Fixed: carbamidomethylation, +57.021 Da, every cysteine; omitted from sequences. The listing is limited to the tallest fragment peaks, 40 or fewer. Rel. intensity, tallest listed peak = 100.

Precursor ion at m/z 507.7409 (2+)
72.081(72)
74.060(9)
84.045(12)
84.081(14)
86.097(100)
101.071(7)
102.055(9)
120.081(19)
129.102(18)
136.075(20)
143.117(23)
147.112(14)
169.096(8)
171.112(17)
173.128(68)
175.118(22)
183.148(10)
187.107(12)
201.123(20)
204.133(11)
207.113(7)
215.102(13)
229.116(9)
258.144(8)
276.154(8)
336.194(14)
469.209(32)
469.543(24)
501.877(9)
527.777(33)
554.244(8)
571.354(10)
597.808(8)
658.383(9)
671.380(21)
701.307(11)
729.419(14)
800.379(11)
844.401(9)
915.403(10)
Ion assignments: y1 +K (147.112) | y2 +E (276.154) | y4 +YD (554.244) | y5 +F (701.307) | y6 +V (800.379) | y7 +D (915.403) | b2 +VD (215.102) | y1-H2O (129.102) | y2-H2O (258.144) | a2 (187.107) | Imm-V (72.081) | Imm-E-H2O (84.045) | Imm-K-NH3 (84.081) | Imm-E (102.055) | Imm-F (120.081) | Imm-Y (136.075)
Possible sequences:
* VDVFYDEK (prob. 99%)
Modified residues: none
Theoretical neutral mass: 1013.4706 Da
Precursor mass error: -3.3 ppm
Order taken from the database: Y5-D6

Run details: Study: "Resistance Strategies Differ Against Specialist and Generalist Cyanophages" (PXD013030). Conditions of this sample: organism: Synechococcus; treatment: cyanophage infection. Proteins were digested with trypsin. MS instrument: Q Exactive | fragmentation: HCD.